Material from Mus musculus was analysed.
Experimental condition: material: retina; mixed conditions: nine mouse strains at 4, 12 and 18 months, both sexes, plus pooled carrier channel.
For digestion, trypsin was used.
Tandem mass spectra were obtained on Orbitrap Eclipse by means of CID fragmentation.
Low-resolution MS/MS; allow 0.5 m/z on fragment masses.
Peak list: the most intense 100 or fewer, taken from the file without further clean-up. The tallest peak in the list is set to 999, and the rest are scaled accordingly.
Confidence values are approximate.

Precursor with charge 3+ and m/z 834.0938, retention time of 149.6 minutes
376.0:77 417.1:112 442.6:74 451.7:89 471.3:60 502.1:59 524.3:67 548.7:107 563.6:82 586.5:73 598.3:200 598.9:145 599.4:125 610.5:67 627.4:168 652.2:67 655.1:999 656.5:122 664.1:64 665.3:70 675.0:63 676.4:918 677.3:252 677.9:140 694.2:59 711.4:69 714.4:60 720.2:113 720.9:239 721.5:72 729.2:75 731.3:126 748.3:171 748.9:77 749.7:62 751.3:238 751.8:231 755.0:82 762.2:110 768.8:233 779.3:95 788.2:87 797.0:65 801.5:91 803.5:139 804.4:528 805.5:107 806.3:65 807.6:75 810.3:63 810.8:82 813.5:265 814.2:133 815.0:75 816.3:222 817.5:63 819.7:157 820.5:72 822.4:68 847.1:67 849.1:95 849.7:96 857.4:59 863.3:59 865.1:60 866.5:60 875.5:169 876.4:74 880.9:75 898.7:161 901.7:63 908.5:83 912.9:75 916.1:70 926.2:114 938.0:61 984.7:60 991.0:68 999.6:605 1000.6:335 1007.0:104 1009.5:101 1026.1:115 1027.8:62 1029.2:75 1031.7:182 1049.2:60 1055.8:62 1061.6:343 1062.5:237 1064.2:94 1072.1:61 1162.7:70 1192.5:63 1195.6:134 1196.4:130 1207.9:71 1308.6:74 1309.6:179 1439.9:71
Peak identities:
| m/z | ion |
|---|---|
| 676.4 | y6 |
| 804.4 | y7 |
| 875.5 | y8 |
| 1061.6 | y10 |
| 751.3 | y14(2+) |
| 714.4 | b3 |
| 813.5 | b4 |
| 999.6 | b5 |
| 1195.6 | b7 |
| 655.1 | b8(2+) |
| 1439.9 | b9 |
| 748.9 | b10(2+) |
| 849.1 | b12(2+) |
| 711.4 | b9-18(2+) |
| 677.3 | y6+i |
| 805.5 | y7+i |
| 876.4 | y8+i |
| 1000.6 | b5+i |
| 1062.5 | y10+i |
Possible sequences:
#1 (+304.21)-FFDVWPVLMGEAQPYSGPR, 99%
Modified residues: a TMTpro tag on the N-terminus; Formula: C112[13C]7H171N25[15N]2O30S; Precursor error: +0.6 ppm; Explained intensity: 41%; Bond coverage: 10 of 18; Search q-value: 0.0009; Protein match: Rod cGMP-specific 3',5'-cyclic phosphodiesterase subunit beta (Pde6b, P23440); Species: Mus musculus; Cleavage: one end was not made by the enzyme; Order not fixed by the main ion series: F1-D3, P6-V7, P14-R19